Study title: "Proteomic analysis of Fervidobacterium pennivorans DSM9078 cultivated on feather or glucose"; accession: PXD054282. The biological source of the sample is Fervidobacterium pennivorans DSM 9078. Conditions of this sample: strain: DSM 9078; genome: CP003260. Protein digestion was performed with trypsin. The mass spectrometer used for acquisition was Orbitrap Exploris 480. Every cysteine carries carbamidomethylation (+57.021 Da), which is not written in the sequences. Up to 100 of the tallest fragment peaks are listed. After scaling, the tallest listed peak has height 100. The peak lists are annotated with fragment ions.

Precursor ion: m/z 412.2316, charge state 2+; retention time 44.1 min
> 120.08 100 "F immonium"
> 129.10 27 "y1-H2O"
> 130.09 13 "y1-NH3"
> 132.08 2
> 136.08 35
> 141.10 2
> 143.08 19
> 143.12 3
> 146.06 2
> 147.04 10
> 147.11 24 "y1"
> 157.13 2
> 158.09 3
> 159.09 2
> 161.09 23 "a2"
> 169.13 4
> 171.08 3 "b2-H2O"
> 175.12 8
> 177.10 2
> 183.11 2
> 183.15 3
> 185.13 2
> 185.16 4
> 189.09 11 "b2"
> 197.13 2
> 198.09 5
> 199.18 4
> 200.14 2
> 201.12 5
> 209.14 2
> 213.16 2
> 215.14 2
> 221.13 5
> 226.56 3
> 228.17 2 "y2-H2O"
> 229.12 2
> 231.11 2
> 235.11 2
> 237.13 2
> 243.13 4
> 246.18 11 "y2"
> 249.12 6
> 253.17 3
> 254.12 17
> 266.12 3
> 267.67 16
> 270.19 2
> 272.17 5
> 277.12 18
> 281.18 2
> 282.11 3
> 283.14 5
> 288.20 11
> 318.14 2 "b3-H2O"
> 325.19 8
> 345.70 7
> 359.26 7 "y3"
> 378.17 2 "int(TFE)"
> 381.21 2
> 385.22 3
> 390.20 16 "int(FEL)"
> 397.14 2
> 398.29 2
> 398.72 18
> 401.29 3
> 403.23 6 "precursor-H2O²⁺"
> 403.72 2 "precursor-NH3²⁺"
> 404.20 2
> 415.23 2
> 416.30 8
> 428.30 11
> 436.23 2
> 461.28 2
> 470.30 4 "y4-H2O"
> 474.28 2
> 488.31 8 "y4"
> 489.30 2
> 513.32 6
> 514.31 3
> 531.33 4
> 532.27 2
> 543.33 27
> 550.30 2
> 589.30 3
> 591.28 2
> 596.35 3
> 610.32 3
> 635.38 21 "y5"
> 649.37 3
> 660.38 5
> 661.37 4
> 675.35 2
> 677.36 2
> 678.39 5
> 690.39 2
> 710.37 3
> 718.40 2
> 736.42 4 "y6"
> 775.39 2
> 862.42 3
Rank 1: STFELVK
Match confidence: 99%
Precursor error: -0.1 ppm; Backbone bonds with an ion: 6 of 6; From protein: Xaa-Pro aminopeptidase (Ferpe_0658, H9UB94); Species: Fervidobacterium pennivorans; Termini: one end was not made by the enzyme; Stretches of unproven order: none